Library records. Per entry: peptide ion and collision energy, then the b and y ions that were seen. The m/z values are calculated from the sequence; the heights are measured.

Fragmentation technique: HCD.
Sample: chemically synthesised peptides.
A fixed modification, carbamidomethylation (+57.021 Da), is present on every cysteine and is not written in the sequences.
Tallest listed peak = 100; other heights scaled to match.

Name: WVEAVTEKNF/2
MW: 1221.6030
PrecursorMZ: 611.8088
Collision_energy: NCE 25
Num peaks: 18
166.086 11 y(1)
280.129 9 y(2)
286.155 50 b(2)
408.224 12 y(3)
415.198 18 b(3)
486.235 17 b(4)
529.269 6 b(9)²⁺
537.267 8 y(4)
585.303 11 b(5)
638.314 37 y(5)
686.351 2 b(6)
737.383 22 y(6)
808.420 29 y(7)
815.393 3 b(7)
937.463 100 y(8)
943.488 4 b(8)
1036.531 16 y(9)
1057.531 6 b(9)

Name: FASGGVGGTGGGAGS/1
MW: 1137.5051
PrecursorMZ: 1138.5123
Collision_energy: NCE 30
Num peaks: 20
219.113 6 b(2)
291.130 8 y(4)
348.151 13 y(5)
405.173 33 y(6)
420.188 25 b(5)
506.221 36 y(7)
519.256 32 b(6)
563.242 32 y(8)
576.278 12 b(7)
620.263 100 y(9)
633.299 16 b(8)
719.332 19 y(10)
734.347 10 b(9)
776.353 15 y(11)
791.368 8 b(10)
833.375 22 y(12)
848.390 8 b(11)
905.411 9 b(12)
920.407 19 y(13)
976.448 13 b(13)

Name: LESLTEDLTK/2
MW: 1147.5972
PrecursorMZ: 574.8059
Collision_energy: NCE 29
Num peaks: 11
147.113 3 y(1)
243.134 42 b(2)
248.160 3 y(2)
330.166 10 b(3)
361.245 5 y(3)
476.271 4 y(4)
605.314 7 y(5)
706.362 30 y(6)
819.446 11 y(7)
906.478 100 y(8)
1035.520 17 y(9)

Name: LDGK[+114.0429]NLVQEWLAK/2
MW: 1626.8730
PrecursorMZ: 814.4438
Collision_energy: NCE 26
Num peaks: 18
147.113 42 y(1)
218.150 68 y(2)
331.234 39 y(3)
517.313 37 y(4)
528.278 44 b(4)
642.321 32 b(5)
646.356 42 y(5)
700.388 93 y(11)²⁺
755.405 27 b(6)
757.902 76 y(12)²⁺
774.414 84 y(6)
854.473 47 b(7)
873.483 81 y(7)
986.567 43 y(8)
1100.610 100 y(9)
1111.574 27 b(9)
1297.654 27 b(10)
1410.738 24 b(11)

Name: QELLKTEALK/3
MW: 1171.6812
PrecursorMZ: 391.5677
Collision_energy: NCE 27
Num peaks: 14
147.113 68 y(1)
258.108 3 b(2)
260.197 17 y(2)
281.166 14 y(5)²⁺
331.234 32 y(3)
345.213 64 y(6)²⁺
371.193 4 b(3)
401.755 69 y(7)²⁺
458.297 59 y(8)²⁺
460.277 39 y(4)
522.819 12 y(9)²⁺
561.324 100 y(5)
689.419 59 y(6)
802.503 16 y(7)

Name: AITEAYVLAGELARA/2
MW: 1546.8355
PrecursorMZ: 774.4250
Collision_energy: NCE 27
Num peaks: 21
185.128 3 b(2)
246.156 14 y(2)
286.176 3 b(3)
317.193 12 y(3)
415.219 5 b(4)
430.277 15 y(4)
486.256 14 b(5)
559.320 12 y(5)
616.341 100 y(6)
649.319 21 b(6)
687.378 86 y(7)
729.901 4 b(14)²⁺
748.388 26 b(7)
800.462 94 y(8)
861.472 14 b(8)
899.531 58 y(9)
932.509 8 b(9)
989.530 2 b(10)
1062.594 60 y(10)
1118.573 4 b(11)
1133.631 3 y(11)